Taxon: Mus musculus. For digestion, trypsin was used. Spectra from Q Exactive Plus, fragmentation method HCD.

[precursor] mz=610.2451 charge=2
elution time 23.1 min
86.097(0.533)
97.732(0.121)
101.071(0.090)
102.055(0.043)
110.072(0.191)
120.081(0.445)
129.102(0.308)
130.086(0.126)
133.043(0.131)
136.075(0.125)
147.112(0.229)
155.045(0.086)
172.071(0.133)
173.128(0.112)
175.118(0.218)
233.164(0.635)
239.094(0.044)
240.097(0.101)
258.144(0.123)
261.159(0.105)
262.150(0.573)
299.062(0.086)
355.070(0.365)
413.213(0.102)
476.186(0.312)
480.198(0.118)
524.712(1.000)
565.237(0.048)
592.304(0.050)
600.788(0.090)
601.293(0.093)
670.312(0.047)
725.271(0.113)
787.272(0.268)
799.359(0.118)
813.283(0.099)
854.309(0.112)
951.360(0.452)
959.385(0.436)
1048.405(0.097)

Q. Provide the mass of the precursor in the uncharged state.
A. 1218.476 Da [(m/z − 1.00728) × 2].

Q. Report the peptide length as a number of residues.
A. 11 residues in total.

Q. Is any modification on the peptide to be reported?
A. Yes, list carbamidomethylation on C6.

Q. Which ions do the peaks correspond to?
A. E immonium at 102.055, C(cam) immonium at 133.043, b_2-17 at 155.045, b_2 at 172.071, y_1 at 175.118, y_2 at 262.150, y_8^2 at 476.186, y_9^2 at 524.712, y_5 at 565.237, y_6 at 725.271, y_7 at 854.309, y_8 at 951.360, y_9 at 1048.405

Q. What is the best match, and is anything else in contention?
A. GNPPEC[Carbamidomethyl]GMDSR (confidence 99%)
Likely also present: FIC[Carbamidomethyl]EQEHEK [z=2] - y_1 at 147.112, b_2 at 261.159, y_3 at 413.213, y_5 at 670.312, y_6 at 799.359, y_7 at 959.385